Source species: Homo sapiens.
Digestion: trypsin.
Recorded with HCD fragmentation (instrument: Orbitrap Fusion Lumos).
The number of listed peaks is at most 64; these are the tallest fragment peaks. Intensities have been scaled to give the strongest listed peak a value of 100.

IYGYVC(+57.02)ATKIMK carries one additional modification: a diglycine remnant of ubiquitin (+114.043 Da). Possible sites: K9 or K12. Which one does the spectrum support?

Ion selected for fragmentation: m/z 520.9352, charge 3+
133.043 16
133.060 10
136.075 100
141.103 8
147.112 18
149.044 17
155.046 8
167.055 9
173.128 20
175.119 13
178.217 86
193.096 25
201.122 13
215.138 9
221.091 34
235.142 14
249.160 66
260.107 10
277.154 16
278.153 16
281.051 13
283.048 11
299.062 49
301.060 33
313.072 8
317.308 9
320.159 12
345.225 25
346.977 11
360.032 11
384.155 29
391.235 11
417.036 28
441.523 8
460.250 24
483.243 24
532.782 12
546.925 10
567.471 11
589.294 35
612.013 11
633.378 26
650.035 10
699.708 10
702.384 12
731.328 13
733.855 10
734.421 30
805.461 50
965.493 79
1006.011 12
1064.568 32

The modification resides on K9; written in full, IYGYVC(+57.02)ATK(+114.04)IMK. Checked against y1 at 147.112, y2 at 278.153 and y3 at 391.235: K9 fits, no fit for K12.

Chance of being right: 0.99
Peak labels: y1 (147.112); y2 (278.153); y3 (391.235); y4 (633.378); y5 (734.421); y6 (805.461); y7 (965.493); y7++ (483.243); y8 (1064.568); y8++ (532.782); b2 (277.154); a2 (249.160); internal-YG-CO (193.096); internal-YG (221.091); internal-VC(+57.02) (260.107); internal-GYV (320.159); internal-YGY (384.155); imm(C(cam)) (133.043); imm(Y) (136.075)